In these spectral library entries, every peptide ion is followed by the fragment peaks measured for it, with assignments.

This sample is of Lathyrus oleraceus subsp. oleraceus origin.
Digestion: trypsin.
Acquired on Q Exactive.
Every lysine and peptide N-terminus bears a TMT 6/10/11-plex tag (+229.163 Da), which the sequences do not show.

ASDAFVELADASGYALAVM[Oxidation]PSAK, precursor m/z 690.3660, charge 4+
    120.08|27 imm. F
    136.08|14 imm. Y
    166.09|5
    175.12|7
    185.13|6 LA internal
    229.12|7 VE internal
    230.17|20 whole tag
    253.25|42
    255.25|31
    257.26|19
    259.27|12
    292.13|5 GYA internal
    308.12|5 SGY internal
    376.28|19 y1+
    379.16|5 ASGY internal
    447.31|14 y2+
    503.27|28 b3+
    534.34|15 y3+
    574.30|53 b4+
    629.38|4
    631.40|71 y4+
    641.42|5
    693.38|13 a5+
    714.43|20 y5-CH4SO+
    721.37|100 b5+
    731.43|16
    778.43|8 y5+
    792.45|5
    813.50|9 y6-CH4SO+
    820.44|49 b6+
    828.48|14
    884.54|8 y7-CH4SO+
    949.48|66 b7+
    1003.55|8
    1062.56|5
    1280.66|4
    1848.08|5
    1913.07|8
    1916.09|21
    2004.19|12
Est. probability: 99%

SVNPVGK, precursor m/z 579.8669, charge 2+
    110.07|7
    120.08|7
    136.08|6
    173.15|6
    175.12|3
    186.15|5
    188.16|6
    230.17|58 whole tag
    248.18|7
    253.25|100
    255.25|85
    259.26|94
    289.21|5 a1+
    317.20|17 b1+
    351.31|4
    376.28|16 y1+
    388.28|5 a2+
    416.27|7 b2+
    429.27|5
    433.30|11 y2+
    502.32|4 a3+
    504.33|3
    516.30|5
    528.29|4
    530.31|16 b3+
    627.37|3 b4+
    629.42|20 y4+
    662.40|5
    679.36|4
    698.44|4
    701.47|6
    743.46|5 y5+
    744.51|11
    772.51|4
    915.49|3
    920.50|4
    930.59|4
    1003.61|12
    1074.62|16
    1176.83|3
Est. probability: 99%

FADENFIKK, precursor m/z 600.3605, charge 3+
    120.08|6 imm. F
    156.12|2
    173.15|4
    186.15|4
    188.16|2
    230.17|37 whole tag
    253.25|100
    255.25|64
    257.26|38
    259.27|22
    309.24|2
    349.24|5 a1+
    376.28|8 y1+
    377.24|8 b1+
    448.28|3 b2+
    563.30|12 b3+
    578.42|2
    579.42|4
    692.35|5 b4+
    692.50|2
    733.53|5 y2+
    806.39|10 b5+
    839.57|2
    925.46|4 a6+
    953.46|6 b6+
    993.68|2 y4+
    1082.66|3
    1107.72|4 y5+
    1236.77|4 y6+
    1268.68|2
    1441.81|2
    1472.81|2
    1484.80|2
    1488.83|5
    1490.83|7
    1624.92|2
    1626.93|3
    1641.94|5
    1643.95|15
    1799.07|14 p+
Est. probability: 98%